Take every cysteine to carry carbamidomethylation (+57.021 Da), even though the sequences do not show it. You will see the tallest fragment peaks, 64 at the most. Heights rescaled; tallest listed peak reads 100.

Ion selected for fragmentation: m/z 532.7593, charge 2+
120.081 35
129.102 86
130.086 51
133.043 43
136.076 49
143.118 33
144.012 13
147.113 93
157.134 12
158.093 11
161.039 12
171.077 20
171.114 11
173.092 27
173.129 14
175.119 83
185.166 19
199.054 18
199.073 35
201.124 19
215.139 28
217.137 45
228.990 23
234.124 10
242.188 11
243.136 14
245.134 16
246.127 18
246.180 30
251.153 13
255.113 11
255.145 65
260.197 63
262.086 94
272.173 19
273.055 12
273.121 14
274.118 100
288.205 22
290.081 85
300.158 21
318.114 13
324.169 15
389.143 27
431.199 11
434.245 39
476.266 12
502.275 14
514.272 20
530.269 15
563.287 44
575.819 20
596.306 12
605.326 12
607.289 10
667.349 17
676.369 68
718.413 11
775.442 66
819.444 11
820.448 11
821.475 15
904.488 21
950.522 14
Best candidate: no confident match

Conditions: The sample: organism: Metallosphaera javensis and Candidatus Micrarchaeota ARM-1; material: whole cells; treatment: co-culture with symbiont ARM-1. Proteins were cut into peptides with trypsin. Instrument: Orbitrap Exploris 480, HCD.